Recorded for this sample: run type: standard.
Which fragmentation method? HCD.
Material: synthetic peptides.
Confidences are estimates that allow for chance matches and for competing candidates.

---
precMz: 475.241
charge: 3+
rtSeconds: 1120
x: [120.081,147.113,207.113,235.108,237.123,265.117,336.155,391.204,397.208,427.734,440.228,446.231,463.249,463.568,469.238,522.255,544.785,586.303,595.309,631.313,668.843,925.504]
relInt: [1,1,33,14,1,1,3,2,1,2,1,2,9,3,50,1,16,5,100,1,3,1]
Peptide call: SFTYASFHAHKK (confidence 0.99)
Elemental formula: C67H94N18O17; Monoisotopic mass: 1422.7044 Da; Bonds covered: 6 of 11; Neutral mass: 1422.701 Da
Marked peaks: 147.11 (y1+), 427.73 (y7++), 925.50 (y8+), 463.25 (y8++), 544.79 (y9++), 595.31 (y10++), 397.21 (y10+++), 668.84 (y11++), 446.23 (y11+++), 235.11 (b2+), 336.16 (b3+), 586.30 (y10-H2O++), 207.11 (a2+), 469.24 (prec-H2O+++), 237.12 (int(TY-CO)), 265.12 (int(TY)), 120.08 (imm(F))